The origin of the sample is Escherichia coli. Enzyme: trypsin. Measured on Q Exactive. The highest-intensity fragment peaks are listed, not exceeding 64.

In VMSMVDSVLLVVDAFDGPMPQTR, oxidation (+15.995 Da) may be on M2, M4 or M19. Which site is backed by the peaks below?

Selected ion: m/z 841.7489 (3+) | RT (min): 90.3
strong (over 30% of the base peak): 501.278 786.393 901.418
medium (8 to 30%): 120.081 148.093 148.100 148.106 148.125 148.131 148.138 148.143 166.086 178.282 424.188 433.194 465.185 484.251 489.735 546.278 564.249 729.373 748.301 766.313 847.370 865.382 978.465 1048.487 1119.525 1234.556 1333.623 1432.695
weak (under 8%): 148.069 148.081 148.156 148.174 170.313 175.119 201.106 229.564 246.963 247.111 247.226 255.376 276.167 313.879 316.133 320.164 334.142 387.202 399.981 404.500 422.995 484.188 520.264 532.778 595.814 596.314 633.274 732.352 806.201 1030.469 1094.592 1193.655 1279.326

So it is M2: VM(+15.99)SMVDSVLLVVDAFDGPMPQTR. The observation of b2 at 247.111 and b3 at 334.142 is consistent with M2 and inconsistent with M4. Placement on M2 fits y6 at 729.373, y7 at 786.393 and y8 at 901.418; placement on M19 does not.

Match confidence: very strong
Fragment assignments: y1 = 175.119 | y2 = 276.167 | y4 = 501.278 | y6 = 729.373 | y7 = 786.393 | y8 = 901.418 | y9 = 1048.487 | y10 = 1119.525 | y11 = 1234.556 | y12 = 1333.623 | y13 = 1432.695 | b2 = 247.111 | b3 = 334.142 | b4 = 465.185 | b5 = 564.249 | b7 = 766.313 | b8 = 865.382 | b9 = 978.465 | y3-NH3 = 387.202 | y4-NH3 = 484.251 | y9-H2O = 1030.469 | b3-H2O = 316.133 | b7-H2O = 748.301 | b8-H2O = 847.370 | imm(F) = 120.081